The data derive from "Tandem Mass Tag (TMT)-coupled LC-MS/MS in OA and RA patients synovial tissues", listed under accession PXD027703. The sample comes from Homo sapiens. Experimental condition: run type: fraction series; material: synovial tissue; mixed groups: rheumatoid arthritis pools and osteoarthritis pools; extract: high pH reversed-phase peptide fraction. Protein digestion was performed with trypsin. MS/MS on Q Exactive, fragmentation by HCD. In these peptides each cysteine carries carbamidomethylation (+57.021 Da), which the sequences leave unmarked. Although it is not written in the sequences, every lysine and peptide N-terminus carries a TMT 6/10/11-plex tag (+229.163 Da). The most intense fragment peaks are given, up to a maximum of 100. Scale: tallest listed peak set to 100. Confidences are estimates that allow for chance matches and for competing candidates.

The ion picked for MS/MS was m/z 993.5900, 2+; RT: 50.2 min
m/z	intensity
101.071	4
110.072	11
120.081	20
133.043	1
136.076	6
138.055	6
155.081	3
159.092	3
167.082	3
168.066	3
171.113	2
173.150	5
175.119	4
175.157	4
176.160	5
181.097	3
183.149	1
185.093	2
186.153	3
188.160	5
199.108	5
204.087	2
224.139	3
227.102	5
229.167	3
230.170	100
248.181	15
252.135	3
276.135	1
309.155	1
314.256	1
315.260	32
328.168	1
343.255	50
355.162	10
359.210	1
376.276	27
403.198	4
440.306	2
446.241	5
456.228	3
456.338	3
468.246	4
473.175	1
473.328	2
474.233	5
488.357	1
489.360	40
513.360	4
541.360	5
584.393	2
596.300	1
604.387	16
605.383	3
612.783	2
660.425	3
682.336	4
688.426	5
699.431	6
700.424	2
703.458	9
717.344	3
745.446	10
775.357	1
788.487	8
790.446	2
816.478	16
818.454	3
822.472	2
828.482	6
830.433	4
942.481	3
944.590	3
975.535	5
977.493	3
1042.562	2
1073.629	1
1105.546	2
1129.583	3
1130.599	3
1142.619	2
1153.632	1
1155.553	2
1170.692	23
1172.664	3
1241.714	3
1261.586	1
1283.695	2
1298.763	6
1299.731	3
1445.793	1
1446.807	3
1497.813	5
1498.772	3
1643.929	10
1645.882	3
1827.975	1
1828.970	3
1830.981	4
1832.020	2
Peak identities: y1 376.276, y2 489.360, y3 604.387, y4 703.458, y6 944.590, y7 1073.629, y8 1170.692, y9 1241.714, y10 1298.763, y11 1445.793, y13 1643.929, y13^2 822.472, b1 343.255, b2 440.306, b3 541.360, b4 688.426, b5 745.446, b6 816.478, b8 1042.562, b10 1283.695, b12 1497.813, a1 315.260, a3 513.360, a4 660.425, a6 788.487, internal PT-CO 171.113, internal PT-H2O 181.097, internal PT 199.108, internal PE 227.102, internal FGA 276.135, internal PEQ 355.162, internal PTFG 403.198, internal PEQL 468.246, internal PTFGA 474.233, internal PEQLVD 682.336, Q immonium 101.071, F immonium 120.081, intact tag 230.170
Possible sequences:
#1 LPTFGAPEQLVDLK, 0.99
Formula: C87[13C]8H154N18[15N]2O25; Monoisotopic mass: 1985.1603 Da; Explained intensity: 69%; Species: Homo sapiens; Residues whose order the peaks leave open: Q9-L10